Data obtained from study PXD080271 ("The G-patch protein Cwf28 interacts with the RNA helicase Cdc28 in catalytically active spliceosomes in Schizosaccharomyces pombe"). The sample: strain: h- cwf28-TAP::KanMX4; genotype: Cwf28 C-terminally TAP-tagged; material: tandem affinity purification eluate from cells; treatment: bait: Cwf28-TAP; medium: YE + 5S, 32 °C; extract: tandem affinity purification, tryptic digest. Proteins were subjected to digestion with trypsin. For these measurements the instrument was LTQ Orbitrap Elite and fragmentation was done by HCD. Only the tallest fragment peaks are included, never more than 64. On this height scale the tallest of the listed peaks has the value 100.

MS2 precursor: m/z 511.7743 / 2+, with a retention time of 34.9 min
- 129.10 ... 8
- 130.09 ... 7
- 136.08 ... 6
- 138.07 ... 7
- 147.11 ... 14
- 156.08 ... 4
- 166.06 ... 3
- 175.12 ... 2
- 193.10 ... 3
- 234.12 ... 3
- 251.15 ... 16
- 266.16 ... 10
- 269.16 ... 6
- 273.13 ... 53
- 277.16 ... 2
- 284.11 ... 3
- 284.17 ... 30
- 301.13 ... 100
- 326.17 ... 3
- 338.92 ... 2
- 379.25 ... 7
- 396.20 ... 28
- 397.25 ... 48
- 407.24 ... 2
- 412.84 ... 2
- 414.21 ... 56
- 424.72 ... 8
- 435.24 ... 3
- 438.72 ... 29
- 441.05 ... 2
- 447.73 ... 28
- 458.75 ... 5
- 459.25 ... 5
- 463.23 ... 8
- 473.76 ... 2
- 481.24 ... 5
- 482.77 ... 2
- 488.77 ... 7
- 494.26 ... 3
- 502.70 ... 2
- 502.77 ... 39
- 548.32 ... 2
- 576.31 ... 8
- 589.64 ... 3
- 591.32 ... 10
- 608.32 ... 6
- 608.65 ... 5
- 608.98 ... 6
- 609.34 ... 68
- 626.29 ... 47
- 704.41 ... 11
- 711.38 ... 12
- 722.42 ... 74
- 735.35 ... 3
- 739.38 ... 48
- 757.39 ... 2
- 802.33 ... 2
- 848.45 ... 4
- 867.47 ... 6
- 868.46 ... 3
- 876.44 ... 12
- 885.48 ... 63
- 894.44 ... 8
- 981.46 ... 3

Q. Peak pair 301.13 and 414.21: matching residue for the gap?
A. Measured gap 113.08 versus residue mass 113.08: a match to leucine or isoleucine (L/I).

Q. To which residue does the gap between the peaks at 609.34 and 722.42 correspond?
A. That is a gap of 113.08, so it matches leucine or isoleucine (L/I) (residue mass 113.08).

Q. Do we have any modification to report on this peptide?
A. Negative.

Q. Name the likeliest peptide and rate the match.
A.
1. HYIPDLHK	near certain

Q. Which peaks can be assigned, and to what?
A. 129.10 -> y1-H2O; 130.09 -> y1-NH3; 136.08 -> imm(Y); 147.11 -> y1; 251.15 -> LH internal; 266.16 -> y2-H2O; 273.13 -> a2; 277.16 -> YI internal; 284.17 -> y2; 301.13 -> b2; 326.17 -> IPD internal; 379.25 -> y3-H2O; 396.20 -> b3-H2O; 397.25 -> y3; 414.21 -> b3; 438.72 -> b7 2+; 463.23 -> PDLH internal; 502.77 -> precursor-H2O 2+; 591.32 -> y5-H2O; 609.34 -> y5; 626.29 -> b5; 704.41 -> y6-H2O; 711.38 -> a6; 722.42 -> y6; 739.38 -> b6; 867.47 -> y7-H2O; 868.46 -> y7-NH3; 876.44 -> b7; 885.48 -> y7

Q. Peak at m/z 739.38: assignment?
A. The signal at m/z 739.38 is annotated b6: the first 6 residues (HYIPDL), charge 1+.

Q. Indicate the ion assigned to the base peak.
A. m/z 301.13 is due to b2, that is, the first 2 residues (HY), charge 1+.

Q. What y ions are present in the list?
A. y1, y2, y3, y5, y6 and y7.